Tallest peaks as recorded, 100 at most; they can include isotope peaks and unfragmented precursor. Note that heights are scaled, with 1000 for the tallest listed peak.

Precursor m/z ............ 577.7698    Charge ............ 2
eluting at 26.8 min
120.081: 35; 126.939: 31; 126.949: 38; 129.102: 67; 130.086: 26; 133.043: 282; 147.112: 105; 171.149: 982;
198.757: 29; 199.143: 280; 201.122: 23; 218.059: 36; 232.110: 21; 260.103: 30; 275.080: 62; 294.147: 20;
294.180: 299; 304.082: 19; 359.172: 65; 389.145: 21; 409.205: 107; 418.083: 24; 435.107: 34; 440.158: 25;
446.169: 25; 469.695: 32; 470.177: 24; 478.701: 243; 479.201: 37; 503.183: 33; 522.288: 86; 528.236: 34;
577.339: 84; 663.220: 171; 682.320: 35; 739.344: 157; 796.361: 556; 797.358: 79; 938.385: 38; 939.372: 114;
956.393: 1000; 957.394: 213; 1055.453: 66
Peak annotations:
mz,ion
147.112,y(1) +K
294.180,y(2) +F
409.205,y(3) +D
522.288,y(4) +L
682.320,y(5) +C[Carbamidomethyl]
739.344,y(6) +G
796.361,y(7) +G
956.393,y(8) +C[Carbamidomethyl]
478.701,y(8)++
1055.453,y(9) +V
528.236,y(9)++
199.143,b(2) +VV
359.172,b(3) +C[Carbamidomethyl]
129.102,y(1)-H2O
130.086,y(1)-NH3
938.385,y(8)-H2O
939.372,y(8)-NH3
469.695,y(8)-H2O++
171.149,a(2)
218.059,int C[Carbamidomethyl]G
232.110,int VC[Carbamidomethyl]-CO
260.103,int VC[Carbamidomethyl]
275.080,int C[Carbamidomethyl]GG
389.145,int C[Carbamidomethyl]LD
435.107,int C[Carbamidomethyl]GGC[Carbamidomethyl]
446.169,int GC[Carbamidomethyl]LD
120.081,Imm-F
133.043,Imm-C(cam)
479.201,y(8)++ 13C
797.358,y(7) 13C
957.394,y(8) 13C
Shortlist:
  VVC[Carbamidomethyl]GGC[Carbamidomethyl]LDFK [0.99]
Modifications: carbamidomethylation on C3 and carbamidomethylation on C6
Chemical formula: C49H79N13O15S2
Intensity explained: 91%
Bonds covered: 9 of 9
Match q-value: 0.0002
Order taken from the database: none

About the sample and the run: The sample was digested using trypsin. Ion dissociation was performed by HCD.